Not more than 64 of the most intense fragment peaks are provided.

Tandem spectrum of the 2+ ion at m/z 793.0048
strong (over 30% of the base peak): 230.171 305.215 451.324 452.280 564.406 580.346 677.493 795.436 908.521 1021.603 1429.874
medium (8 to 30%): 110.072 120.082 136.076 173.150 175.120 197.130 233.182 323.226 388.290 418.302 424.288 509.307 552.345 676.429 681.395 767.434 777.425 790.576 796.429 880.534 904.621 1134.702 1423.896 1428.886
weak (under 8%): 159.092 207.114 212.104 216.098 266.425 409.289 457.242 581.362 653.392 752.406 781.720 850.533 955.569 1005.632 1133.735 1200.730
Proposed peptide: (tmtpro)-FGATNIILK(tmtpro)
Est. probability: 99%
Modifications: a TMTpro tag on the N-terminus and a TMTpro tag on K9; Elemental formula: C62[13C]14H127N13[15N]4O18; Matched intensity: 61%; Backbone bonds with an ion: 8 of 8; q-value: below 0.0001; Organism: Mus musculus
Peak assignments:
  451.324 y1
  564.406 y2
  677.493 y3
  790.576 y4
  904.621 y5
  1133.735 y8
  452.280 b1
  509.307 b2
  580.346 b3
  681.395 b4
  795.436 b5
  908.521 b6
  1021.603 b7
  1134.702 b8
  777.425 b5-18
  424.288 a1
  552.345 a3
  216.098 internal TN
  120.082 imm F
  305.215 intact tag

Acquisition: Sample source (organism): Mus musculus. Recorded for this sample: material: medial prefrontal cortex. Digestion: trypsin. Mass spectrometer used: Orbitrap Fusion Lumos.